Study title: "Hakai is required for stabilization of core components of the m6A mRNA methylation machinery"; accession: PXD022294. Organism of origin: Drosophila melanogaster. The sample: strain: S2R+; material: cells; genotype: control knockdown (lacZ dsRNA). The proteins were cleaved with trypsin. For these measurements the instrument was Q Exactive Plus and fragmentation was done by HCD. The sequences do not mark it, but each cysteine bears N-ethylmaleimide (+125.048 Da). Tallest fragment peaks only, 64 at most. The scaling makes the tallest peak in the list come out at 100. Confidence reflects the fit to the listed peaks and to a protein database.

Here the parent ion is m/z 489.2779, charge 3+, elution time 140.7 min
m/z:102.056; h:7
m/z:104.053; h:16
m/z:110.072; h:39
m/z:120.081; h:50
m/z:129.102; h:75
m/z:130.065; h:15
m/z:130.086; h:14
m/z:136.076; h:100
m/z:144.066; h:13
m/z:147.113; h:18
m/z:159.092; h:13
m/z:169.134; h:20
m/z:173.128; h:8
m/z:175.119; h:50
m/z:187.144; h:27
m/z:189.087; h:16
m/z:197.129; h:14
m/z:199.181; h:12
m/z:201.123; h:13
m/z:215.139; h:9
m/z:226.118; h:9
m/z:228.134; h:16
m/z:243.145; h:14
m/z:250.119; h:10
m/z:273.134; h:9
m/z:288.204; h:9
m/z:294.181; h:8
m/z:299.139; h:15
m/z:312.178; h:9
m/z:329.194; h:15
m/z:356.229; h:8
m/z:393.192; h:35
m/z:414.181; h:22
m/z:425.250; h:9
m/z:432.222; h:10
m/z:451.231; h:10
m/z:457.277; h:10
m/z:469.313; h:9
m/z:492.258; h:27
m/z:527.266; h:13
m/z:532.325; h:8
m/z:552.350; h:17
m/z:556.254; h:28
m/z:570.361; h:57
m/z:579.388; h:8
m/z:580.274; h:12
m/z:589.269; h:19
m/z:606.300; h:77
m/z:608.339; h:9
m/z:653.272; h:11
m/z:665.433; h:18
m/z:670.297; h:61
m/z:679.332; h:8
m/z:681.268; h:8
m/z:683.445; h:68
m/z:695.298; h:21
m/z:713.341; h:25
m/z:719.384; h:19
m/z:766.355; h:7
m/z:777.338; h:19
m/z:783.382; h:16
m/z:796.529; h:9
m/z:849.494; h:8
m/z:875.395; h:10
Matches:
#1 NKLTLLINYAM[Oxidation]R - confident, 99%
Error: -0.3 ppm; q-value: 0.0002; Neutral mass: 1464.812 Da; Order not fixed by the main ion series: N1-K2, A10-M11
Marked peaks: [(104.053, "imm M"), (136.076, "imm Y"), (175.119, "y1"), (226.118, "b2-NH3"), (243.145, "b2"), (329.194, "y3-CH4SO"), (356.229, "b3"), (393.192, "y3"), (457.277, "b4"), (492.258, "y4-CH4SO"), (552.350, "b5-H2O"), (556.254, "y4"), (570.361, "b5"), (606.300, "y5-CH4SO"), (653.272, "y5-NH3"), (665.433, "b6-H2O"), (670.297, "y5"), (683.445, "b6"), (719.384, "y6-CH4SO"), (766.355, "y6-NH3"), (783.382, "y6"), (796.529, "b7")]